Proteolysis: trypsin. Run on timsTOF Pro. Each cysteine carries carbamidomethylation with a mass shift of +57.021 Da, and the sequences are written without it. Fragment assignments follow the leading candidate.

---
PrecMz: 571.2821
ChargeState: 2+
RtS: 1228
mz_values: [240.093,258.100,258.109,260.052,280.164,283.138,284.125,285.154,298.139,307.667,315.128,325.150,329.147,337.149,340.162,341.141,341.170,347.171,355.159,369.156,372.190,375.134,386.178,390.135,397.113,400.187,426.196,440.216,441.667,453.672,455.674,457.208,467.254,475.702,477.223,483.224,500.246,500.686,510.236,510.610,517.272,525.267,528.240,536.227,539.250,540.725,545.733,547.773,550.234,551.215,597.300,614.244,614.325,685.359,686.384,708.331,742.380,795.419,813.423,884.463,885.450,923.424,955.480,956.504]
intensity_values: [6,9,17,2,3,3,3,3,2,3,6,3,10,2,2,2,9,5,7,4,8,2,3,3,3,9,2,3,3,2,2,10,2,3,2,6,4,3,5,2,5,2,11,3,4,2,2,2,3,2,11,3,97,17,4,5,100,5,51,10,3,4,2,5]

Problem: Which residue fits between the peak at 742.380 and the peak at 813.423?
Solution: The spacing of 71.043 matches alanine (A), whose residue mass is 71.037.

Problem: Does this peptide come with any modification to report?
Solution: No, there is none to report.

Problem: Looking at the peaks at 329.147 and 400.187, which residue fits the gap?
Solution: Peak-to-peak difference 71.040; matches alanine (A), residue mass 71.037.

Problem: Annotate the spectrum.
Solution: 347.171 y(3), 517.272 y(5), 614.325 y(6), 307.667 y(6)++, 685.359 y(7), 742.380 y(8), 813.423 y(9), 884.463 y(10), 955.480 y(11), 258.109 b(3), 329.147 b(4), 400.187 b(5), 457.208 b(6), 528.240 b(7), 500.246 y(5)-NH3, 597.300 y(6)-NH3, 795.419 y(9)-H2O, 510.236 b(7)-H2O, 372.190 a(5), 283.138 internal GAPG, 440.216 internal PGLGD

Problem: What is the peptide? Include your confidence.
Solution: GEAAAGAPGLGDR (confidence 0.99)

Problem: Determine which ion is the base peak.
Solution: It is y(8) at m/z 742.380: the last 8 residues (GAPGLGDR), charge 1+.